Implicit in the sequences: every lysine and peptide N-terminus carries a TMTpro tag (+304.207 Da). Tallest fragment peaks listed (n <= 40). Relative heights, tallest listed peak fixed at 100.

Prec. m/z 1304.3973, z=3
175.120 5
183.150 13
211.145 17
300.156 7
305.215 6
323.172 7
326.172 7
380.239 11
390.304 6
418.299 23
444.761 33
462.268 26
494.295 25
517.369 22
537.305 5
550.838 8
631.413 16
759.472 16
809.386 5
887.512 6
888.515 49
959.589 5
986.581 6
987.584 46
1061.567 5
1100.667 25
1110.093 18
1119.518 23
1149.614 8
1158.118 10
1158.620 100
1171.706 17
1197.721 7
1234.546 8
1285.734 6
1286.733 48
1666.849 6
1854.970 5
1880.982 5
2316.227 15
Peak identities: y1+ +R = 175.120, y4+ +SIS = 462.268, y7+ +MTD = 809.386, y9+ +FY = 1119.518, y10+ +D = 1234.546, y11+ +K = 1666.849, y13+ +TI = 1880.982, y15++ +QL = 1061.567, y16++ +P = 1110.093, y17+ +P = 2316.227, y17++ = 1158.620, b1+ +L = 418.299, b2+ +V = 517.369, b3+ +N = 631.413, b4+ +Q = 759.472, b5+ +E = 888.515, b6+ +V = 987.584, b7+ +L = 1100.667, b8+ +A = 1171.706, b9+ +D = 1286.733, y17-H2O++ = 1149.614, a1+ = 390.304, a6+ = 959.589, int PL-CO = 183.150, int PL = 211.145, int LAD = 300.156, int PPQ = 323.172, int DPL = 326.172, int PPQLT = 537.305, whole tag = 305.215
Candidate: LVNQEVLADPLVPPQLTIKDFYMTDSISR
Estimated probability: 99%
PTMs: only the fixed ones; Chemical formula: C165[13C]14H290N38[15N]4O52S; Theoretical neutral mass: 3910.1411 Da; Precursor error: +7.4 ppm; Share of listed intensity explained: 83%; Bonds covered: 19 of 28; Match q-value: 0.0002; Protein's organism: Mus musculus; Observed mass: 3910.170 Da; Order taken from the database: P10-V12, Q15-L16, T17-I18, F21-Y22, M23-D25, S26-S28

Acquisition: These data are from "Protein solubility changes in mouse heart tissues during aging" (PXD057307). The sample derives from Mus musculus. The peptides come from proteins digested with trypsin. Instrument = Q Exactive HF; fragmentation = HCD.